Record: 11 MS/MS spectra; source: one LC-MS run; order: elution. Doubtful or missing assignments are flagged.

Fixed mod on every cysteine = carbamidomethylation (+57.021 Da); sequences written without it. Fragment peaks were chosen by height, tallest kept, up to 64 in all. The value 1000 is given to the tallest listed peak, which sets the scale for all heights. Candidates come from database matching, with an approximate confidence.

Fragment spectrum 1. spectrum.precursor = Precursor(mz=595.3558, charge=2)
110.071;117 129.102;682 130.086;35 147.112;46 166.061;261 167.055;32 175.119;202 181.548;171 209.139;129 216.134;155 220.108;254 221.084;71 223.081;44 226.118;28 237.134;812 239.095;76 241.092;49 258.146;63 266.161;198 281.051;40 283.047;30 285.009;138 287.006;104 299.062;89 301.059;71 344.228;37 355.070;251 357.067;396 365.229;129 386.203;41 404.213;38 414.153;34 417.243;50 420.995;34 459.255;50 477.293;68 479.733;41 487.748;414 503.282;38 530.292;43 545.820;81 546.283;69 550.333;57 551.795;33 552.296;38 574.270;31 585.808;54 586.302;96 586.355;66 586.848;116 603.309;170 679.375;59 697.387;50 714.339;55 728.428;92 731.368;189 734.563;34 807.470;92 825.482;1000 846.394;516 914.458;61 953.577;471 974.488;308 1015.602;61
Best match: VHKPPKVQEK
Conf.: confident
Molecular formula: C54H92N16O14
Bonds covered: 7 of 9
Taxon: Homo sapiens
Measured neutral mass: 1188.697 Da
Stretches of unproven order: P5-K6, Q8-E9
Marked peaks:
| m/z | ion |
|---|---|
| 825.482 | y_7 |
| 237.134 | b_2 |
| 129.102 | y_1-H2O |
| 953.577 | y_8 |
| 209.139 | a_2 |
| 365.229 | b_3 |
| 110.071 | imm(H) |
| 586.848 | precursor-NH3++ |
| 728.428 | y_6 |
| 807.470 | y_7-H2O |
| 545.820 | y_9++ |
| 477.293 | y_8++ |
| 586.355 | precursor-H2O++ |
| 258.146 | y_2-H2O |
| 679.375 | internal PPKVQE |
| 550.333 | internal PPKVQ |
| 147.112 | y_1 |
| 386.203 | y_3-H2O |
| 503.282 | y_4 |
| 404.213 | y_3 |
| 130.086 | y_1-NH3 |

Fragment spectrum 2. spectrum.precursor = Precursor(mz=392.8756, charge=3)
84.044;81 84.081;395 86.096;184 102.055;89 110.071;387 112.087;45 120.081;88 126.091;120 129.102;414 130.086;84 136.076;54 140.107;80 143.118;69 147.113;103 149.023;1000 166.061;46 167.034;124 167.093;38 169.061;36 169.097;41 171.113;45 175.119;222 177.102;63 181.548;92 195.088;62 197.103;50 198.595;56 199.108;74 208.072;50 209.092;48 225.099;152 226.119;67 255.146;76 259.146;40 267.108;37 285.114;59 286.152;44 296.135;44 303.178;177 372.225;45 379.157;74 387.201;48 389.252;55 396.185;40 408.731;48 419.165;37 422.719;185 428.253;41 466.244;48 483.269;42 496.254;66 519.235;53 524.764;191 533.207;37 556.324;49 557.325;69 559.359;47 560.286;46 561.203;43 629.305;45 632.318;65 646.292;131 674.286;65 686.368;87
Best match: KGFPTEGERR
Conf.: probable
Molecular formula: C50H81N17O16
Bonds covered: 5 of 9
Taxon: Homo sapiens
Measured neutral mass: 1175.605 Da
Stretches of unproven order: P4-E6, G7-R9
Marked peaks:
| m/z | ion |
|---|---|
| 84.081 | imm(K-NH3) |
| 175.119 | y_1 |
| 524.764 | y_9++ |
| 422.719 | y_7++ |
| 102.055 | imm(E) |
| 120.081 | imm(F) |
| 84.044 | imm(E-H2O) |
| 496.254 | y_8++ |
| 387.201 | precursor-NH3+++ |
| 112.087 | imm(R-NH3) |
| 629.305 | y_5-NH3 |
| 169.097 | b_2-NH3 |
| 259.146 | y_4++ |

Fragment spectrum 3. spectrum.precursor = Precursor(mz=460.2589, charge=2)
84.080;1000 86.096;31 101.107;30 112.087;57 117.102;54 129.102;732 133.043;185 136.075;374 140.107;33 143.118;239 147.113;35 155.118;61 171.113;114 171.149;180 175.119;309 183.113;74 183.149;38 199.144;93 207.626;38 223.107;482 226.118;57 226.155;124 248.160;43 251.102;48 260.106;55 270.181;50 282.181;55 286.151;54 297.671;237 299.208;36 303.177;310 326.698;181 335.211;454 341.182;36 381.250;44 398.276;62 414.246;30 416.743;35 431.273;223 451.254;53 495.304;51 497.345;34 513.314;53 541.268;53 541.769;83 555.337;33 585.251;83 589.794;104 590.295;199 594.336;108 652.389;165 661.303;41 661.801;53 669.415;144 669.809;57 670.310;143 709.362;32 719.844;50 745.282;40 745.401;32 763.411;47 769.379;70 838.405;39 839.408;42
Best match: SYPQLRR
Conf.: possible
Measured neutral mass: 918.503 Da
Marked peaks:
| m/z | ion |
|---|---|
| 223.107 | a_2 |
| 335.211 | y_5++ |
| 136.075 | imm(Y) |
| 175.119 | y_1 |
| 326.698 | y_5-NH3++ |
| 652.389 | y_5-NH3 |
| 669.415 | y_5 |
| 112.087 | imm(R-NH3) |
| 451.254 | precursor-H2O++ |
| 495.304 | internal PQLR |
| 251.102 | b_2 |
| 416.743 | y_6++ |
| 555.337 | y_4-NH3 |
| 745.401 | b_6 |
| 86.096 | imm(L/I) |

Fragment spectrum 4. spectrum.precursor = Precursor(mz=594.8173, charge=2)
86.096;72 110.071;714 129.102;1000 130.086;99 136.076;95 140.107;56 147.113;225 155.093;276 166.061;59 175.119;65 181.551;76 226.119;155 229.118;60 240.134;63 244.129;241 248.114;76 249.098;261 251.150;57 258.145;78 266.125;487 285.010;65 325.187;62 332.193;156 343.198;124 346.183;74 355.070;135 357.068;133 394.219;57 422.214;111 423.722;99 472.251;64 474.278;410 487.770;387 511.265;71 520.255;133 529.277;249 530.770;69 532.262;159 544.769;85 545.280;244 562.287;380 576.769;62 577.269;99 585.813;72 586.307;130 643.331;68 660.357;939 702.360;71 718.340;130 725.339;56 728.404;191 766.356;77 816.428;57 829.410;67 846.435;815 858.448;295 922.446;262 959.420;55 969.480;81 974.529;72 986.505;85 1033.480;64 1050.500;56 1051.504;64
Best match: VDKWWGNRK
Conf.: confident
Molecular formula: C55H81N17O13
Bonds covered: 6 of 8
Taxon: Homo sapiens
Measured neutral mass: 1187.620 Da
Stretches of unproven order: G6-R8
Marked peaks:
| m/z | ion |
|---|---|
| 129.102 | y_1-H2O |
| 660.357 | y_5 |
| 846.435 | y_6 |
| 474.278 | y_4 |
| 487.770 | y_7++ |
| 529.277 | b_4 |
| 545.280 | y_8++ |
| 147.113 | y_1 |
| 586.307 | precursor-NH3++ |
| 343.198 | b_3 |
| 130.086 | y_1-NH3 |
| 423.722 | y_6++ |
| 974.529 | y_7 |
| 585.813 | precursor-H2O++ |
| 511.265 | b_4-H2O |
| 643.331 | y_5-NH3 |
| 829.410 | y_6-NH3 |
| 325.187 | b_3-H2O |

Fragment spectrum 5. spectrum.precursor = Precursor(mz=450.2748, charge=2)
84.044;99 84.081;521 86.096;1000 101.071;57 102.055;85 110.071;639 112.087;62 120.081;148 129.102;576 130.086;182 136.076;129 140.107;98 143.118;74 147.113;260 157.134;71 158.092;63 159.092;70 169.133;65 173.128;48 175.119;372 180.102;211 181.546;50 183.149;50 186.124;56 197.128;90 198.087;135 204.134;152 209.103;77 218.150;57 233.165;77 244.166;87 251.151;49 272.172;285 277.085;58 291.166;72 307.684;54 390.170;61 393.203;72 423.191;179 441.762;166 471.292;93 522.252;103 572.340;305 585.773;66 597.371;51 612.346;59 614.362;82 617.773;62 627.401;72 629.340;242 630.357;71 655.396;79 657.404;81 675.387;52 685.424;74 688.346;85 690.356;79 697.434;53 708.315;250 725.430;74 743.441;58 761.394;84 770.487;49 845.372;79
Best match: LRDVLQR
Conf.: possible
Close rivals: RLDQVIR [unlikely]; RLDQVLR [unlikely]
Measured neutral mass: 898.535 Da
Marked peaks (first sequence):
| m/z | ion |
|---|---|
| 86.096 | imm(L/I) |
| 175.119 | y_1 |
| 441.762 | precursor-NH3++ |
| 84.044 | imm(Q-NH3) |
| 725.430 | b_6 |
| 630.357 | y_5 |
| 158.092 | y_1-NH3 |
| 112.087 | imm(R-NH3) |
| 612.346 | y_5-H2O |
| 101.071 | imm(Q) |
| 697.434 | a_6 |
| 597.371 | b_5 |
Looks chimeric with: LM(ox)ELHGEGSSSGK [z=3] - y_1 147.113, y_2 204.134, y_3 291.166, b_3 390.170, y_6 522.252, y_8 708.315, y_9 845.372

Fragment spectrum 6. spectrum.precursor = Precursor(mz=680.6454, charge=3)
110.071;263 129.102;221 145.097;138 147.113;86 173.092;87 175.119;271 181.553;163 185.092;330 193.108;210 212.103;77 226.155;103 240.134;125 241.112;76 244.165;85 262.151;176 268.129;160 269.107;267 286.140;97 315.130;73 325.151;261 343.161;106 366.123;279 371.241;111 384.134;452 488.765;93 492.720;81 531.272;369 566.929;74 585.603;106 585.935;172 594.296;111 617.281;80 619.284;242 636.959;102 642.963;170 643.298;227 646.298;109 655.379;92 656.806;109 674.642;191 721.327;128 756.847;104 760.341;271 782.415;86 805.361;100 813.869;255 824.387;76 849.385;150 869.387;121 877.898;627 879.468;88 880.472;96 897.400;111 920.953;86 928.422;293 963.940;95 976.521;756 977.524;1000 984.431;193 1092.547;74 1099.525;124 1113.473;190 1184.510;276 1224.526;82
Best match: (ac)-AATGANAEKAESHNDCPVR
Conf.: confident
Molecular formula: C81H130N28O32S
Bonds covered: 17 of 18
Taxon: Homo sapiens
Measured neutral mass: 2038.914 Da
Stretches of unproven order: P17-V18
Marked peaks:
| m/z | ion |
|---|---|
| 877.898 | y_16++ |
| 531.272 | y_4 |
| 185.092 | b_2 |
| 928.422 | y_17++ |
| 1184.510 | y_10 |
| 175.119 | y_1 |
| 760.341 | y_6 |
| 110.071 | imm(H) |
| 325.151 | b_4-H2O |
| 813.869 | y_14++ |
| 619.284 | y_17+++ |
| 643.298 | y_18+++ isotope |
| 984.431 | y_8 |
| 674.642 | precursor-H2O+++ |
| 1113.473 | y_9 |
| 585.935 | y_16+++ isotope |
| 642.963 | y_18+++ |
| 268.129 | b_3-H2O |
| 849.385 | y_15++ |
| 145.097 | internal AT-CO |
| 721.327 | y_12++ |
| 869.387 | y_16-NH3++ |
| 371.241 | y_3 |
| 897.400 | y_7 |
| 646.298 | y_5 |
| 656.806 | y_11++ |
| 585.603 | y_16+++ |
| 343.161 | b_4 |
| 756.847 | y_13++ |
| 805.361 | y_14-NH3++ |
| 286.140 | b_3 |
| 963.940 | y_18++ |
| 173.092 | internal AT |
| 492.720 | y_8++ |
| 315.130 | internal NAE |

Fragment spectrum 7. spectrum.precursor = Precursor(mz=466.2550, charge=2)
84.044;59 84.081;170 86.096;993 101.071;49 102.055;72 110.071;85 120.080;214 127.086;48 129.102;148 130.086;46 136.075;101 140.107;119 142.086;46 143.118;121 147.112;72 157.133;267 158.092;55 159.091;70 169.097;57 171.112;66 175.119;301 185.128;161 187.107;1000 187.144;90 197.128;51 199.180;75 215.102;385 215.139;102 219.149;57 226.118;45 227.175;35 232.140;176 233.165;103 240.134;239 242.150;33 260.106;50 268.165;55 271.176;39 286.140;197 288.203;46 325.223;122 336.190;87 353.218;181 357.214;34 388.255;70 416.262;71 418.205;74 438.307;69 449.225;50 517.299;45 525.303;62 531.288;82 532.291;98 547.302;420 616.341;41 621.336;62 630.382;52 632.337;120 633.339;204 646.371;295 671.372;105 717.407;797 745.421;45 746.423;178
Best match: DVAVMQLR
Conf.: confident
Molecular formula: C39H70N12O12S
Bonds covered: 6 of 7
Taxon: Homo sapiens
Measured neutral mass: 930.495 Da
Stretches of unproven order: D1-V2
Marked peaks:
| m/z | ion |
|---|---|
| 187.107 | a_2 |
| 86.096 | imm(L/I) |
| 717.407 | y_6 |
| 547.302 | y_4 |
| 215.102 | b_2 |
| 175.119 | y_1 |
| 646.371 | y_5 |
| 286.140 | b_3 |
| 143.118 | internal VA-CO |
| 416.262 | y_3 |
| 171.112 | internal VA |
| 84.044 | imm(Q-NH3) |
| 158.092 | y_1-NH3 |
| 260.106 | internal MQ |
| 101.071 | imm(Q) |
| 288.203 | y_2 |
| 271.176 | y_2-NH3 |
| 242.150 | internal QL |
Looks chimeric with: ALLTLADGR [z=2] - b_2 185.128, y_2 232.140, y_4 418.205, y_5 531.288, y_6 632.337, y_7 745.421

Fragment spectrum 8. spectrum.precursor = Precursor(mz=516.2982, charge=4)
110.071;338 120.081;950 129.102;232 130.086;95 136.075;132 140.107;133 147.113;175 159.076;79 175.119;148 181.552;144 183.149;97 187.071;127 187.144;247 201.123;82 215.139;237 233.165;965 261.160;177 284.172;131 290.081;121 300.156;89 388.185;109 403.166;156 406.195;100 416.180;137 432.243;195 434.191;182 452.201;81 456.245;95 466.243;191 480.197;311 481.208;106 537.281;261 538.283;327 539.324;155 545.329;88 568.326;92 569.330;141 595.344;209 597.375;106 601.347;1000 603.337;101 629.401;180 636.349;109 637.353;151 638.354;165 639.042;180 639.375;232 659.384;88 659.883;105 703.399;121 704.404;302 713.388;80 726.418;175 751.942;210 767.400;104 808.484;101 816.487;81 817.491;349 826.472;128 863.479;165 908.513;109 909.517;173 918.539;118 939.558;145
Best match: FIGELGKLDLIHESILHK
Conf.: confident
Molecular formula: C96H156N24O26
Bonds covered: 11 of 17
Taxon: Homo sapiens
Measured neutral mass: 2061.164 Da
Stretches of unproven order: G3-E4, G6-K7, L8-D9, S14-L16
Marked peaks:
| m/z | ion |
|---|---|
| 601.347 | y_16+++ |
| 233.165 | a_2 |
| 120.081 | imm(F) |
| 110.071 | imm(H) |
| 129.102 | y_1-H2O |
| 639.375 | y_17+++ isotope |
| 751.942 | y_13++ |
| 432.243 | y_7++ |
| 639.042 | y_17+++ |
| 261.160 | b_2 |
| 726.418 | y_6 |
| 147.113 | y_1 |
| 863.479 | y_7 |
| 539.324 | y_14+++ |
| 284.172 | y_2 |
| 187.071 | internal GE |
| 597.375 | y_5 |
| 659.883 | b_12-H2O++ |
| 808.484 | y_14++ |
| 130.086 | y_1-NH3 |
| 300.156 | internal IGE |
| 659.384 | y_11++ |
| 545.329 | y_9++ |
| 201.123 | internal SI |
| 159.076 | internal GE-CO |
Looks chimeric with: LGFHLPLEVAYQR [z=3] - y_1 175.119, y_3 466.243, y_4 537.281, b_5 568.326, y_5 636.349

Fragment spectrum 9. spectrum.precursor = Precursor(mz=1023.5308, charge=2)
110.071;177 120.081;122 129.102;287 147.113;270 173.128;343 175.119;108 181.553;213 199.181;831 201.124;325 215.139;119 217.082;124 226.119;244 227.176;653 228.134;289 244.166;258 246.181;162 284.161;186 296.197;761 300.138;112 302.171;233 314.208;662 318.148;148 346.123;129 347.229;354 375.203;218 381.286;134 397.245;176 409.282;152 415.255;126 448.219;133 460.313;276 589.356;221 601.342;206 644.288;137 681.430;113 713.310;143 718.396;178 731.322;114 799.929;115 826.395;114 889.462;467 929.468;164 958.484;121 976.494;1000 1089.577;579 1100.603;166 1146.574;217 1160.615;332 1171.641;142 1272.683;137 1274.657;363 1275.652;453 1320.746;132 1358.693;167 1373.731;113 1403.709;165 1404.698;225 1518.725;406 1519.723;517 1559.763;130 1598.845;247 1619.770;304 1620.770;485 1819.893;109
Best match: LISLTDENALSGNEELTVK
Conf.: confident
Molecular formula: C87H148N22O34
Bonds covered: 16 of 18
Taxon: Homo sapiens
Measured neutral mass: 2045.047 Da
Stretches of unproven order: G12-N13
Marked peaks:
| m/z | ion |
|---|---|
| 976.494 | y_9 |
| 199.181 | a_2 |
| 296.197 | b_3-H2O |
| 314.208 | b_3 |
| 227.176 | b_2 |
| 1089.577 | y_10 |
| 1519.723 | y_14 isotope |
| 1620.770 | y_15 isotope |
| 889.462 | y_8 |
| 1275.652 | y_12 isotope |
| 1518.725 | y_14 |
| 1274.657 | y_12 |
| 347.229 | y_3 |
| 173.128 | internal IS-CO |
| 1160.615 | y_11 |
| 201.124 | internal IS |
| 1619.770 | y_15 |
| 129.102 | y_1-H2O |
| 460.313 | y_4 |
| 147.113 | y_1 |
| 302.171 | internal SLT |
| 589.356 | y_5 |
| 284.161 | internal SLT-H2O |
| 718.396 | y_6 |
| 1403.709 | y_13 |
| 246.181 | y_2 |
| 409.282 | b_4-H2O |
| 346.123 | internal TDE |
| 415.255 | internal ISLT |
| 217.082 | internal TD |
| 958.484 | y_9-H2O |
| 215.139 | internal LT |
| 1819.893 | y_17 |

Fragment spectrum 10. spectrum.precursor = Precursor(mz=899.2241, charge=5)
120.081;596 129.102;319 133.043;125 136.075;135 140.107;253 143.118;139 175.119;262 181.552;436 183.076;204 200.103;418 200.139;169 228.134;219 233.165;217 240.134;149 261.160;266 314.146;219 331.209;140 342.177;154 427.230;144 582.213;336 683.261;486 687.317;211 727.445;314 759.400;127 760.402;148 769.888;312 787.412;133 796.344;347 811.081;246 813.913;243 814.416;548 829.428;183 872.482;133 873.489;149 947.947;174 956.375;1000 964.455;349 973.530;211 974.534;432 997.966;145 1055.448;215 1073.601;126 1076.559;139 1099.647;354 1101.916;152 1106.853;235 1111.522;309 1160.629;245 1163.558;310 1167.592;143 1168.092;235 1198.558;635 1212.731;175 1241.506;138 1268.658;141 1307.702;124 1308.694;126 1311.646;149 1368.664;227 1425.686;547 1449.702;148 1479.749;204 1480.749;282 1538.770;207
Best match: AQNLNPMVDVKVDTEDIEKKPESFFTQFDAVCLTCCSR
Conf.: probable
Molecular formula: C192H303N51O65S4
Bonds covered: 10 of 37
Taxon: Homo sapiens
Measured neutral mass: 4491.084 Da
Stretches of unproven order: A1-Q2, N5-F28, D29-A30, C35-S37
Marked peaks:
| m/z | ion |
|---|---|
| 956.375 | y_7 |
| 120.081 | imm(F) |
| 683.261 | y_5 |
| 200.103 | b_2 |
| 796.344 | y_6 |
| 582.213 | y_4 |
| 175.119 | y_1 |
| 314.146 | b_3 |
| 1055.448 | y_8 |
| 183.076 | b_2-NH3 |
| 342.177 | internal NLN |
| 997.966 | b_18-NH3++ |
| 427.230 | b_4 |
| 1241.506 | y_10 |
| 133.043 | imm(C(cam)) |

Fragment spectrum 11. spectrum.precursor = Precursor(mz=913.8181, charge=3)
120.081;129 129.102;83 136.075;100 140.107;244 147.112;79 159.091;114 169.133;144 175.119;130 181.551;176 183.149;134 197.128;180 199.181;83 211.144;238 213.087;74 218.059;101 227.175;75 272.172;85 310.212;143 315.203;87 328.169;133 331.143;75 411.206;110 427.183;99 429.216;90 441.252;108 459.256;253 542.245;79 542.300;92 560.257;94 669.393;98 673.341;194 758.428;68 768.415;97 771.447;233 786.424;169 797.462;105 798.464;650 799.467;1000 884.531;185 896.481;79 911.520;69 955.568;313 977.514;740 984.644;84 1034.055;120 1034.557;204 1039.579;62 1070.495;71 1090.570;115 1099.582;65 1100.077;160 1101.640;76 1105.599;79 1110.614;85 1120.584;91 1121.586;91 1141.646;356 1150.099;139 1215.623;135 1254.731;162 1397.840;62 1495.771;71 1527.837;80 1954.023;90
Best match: LPVMTMIPDVDCLLWAIGRVPNTK
Conf.: confident
Molecular formula: C123H203N31O33S3
Bonds covered: 14 of 23
Taxon: Homo sapiens
Measured neutral mass: 2738.432 Da
Stretches of unproven order: L1-P2, P8-D11, C12-L13, G18-V20, P21-T23
Marked peaks:
| m/z | ion |
|---|---|
| 977.514 | y_17++ |
| 1141.646 | y_10 |
| 955.568 | y_9 |
| 459.256 | y_4 |
| 211.144 | b_2 |
| 771.447 | y_7 |
| 1034.557 | y_18++ isotope |
| 673.341 | b_6 |
| 884.531 | y_8 |
| 197.128 | internal PV |
| 786.424 | b_7 |
| 1254.731 | y_11 |
| 1100.077 | y_19++ isotope |
| 169.133 | internal PV-CO |
| 310.212 | b_3 |
| 1150.099 | y_20++ |
| 1215.623 | y_21++ |
| 183.149 | a_2 |
| 328.169 | internal PVM |
| 1034.055 | y_18++ |
| 1090.570 | y_19-H2O++ |
| 159.091 | imm(W) |
| 441.252 | b_4 |
| 427.183 | internal PDVD |
| 768.415 | b_7-H2O |
| 560.257 | internal PVMTM |
| 542.300 | b_5 |
| 429.216 | internal PVMT |
| 1954.023 | y_17 |
| 129.102 | y_1-H2O |
| 199.181 | internal LL-CO |
| 1527.837 | y_13 |
| 147.112 | y_1 |
| 227.175 | internal LL |
| 213.087 | internal PD |
| 758.428 | a_7 |
| 1099.582 | y_19++ |

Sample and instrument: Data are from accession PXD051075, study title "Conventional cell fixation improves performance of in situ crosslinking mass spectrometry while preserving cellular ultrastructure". Species in the dataset: Escherichia coli and Homo sapiens. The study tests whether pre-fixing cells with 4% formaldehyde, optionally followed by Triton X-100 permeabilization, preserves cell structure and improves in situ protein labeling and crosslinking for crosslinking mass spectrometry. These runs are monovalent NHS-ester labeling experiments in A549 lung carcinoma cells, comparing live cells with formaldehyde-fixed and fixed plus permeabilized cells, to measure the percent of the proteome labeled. Sample conditions: strain: A549; material: cells; treatment: no fixation; dose: 1 mM labeling reagent; time: 30 min labeling; medium: Ham's F-12K with 10% FBS. Proteolytic enzyme: trypsin. Spectra were recorded on Orbitrap Eclipse using HCD fragmentation.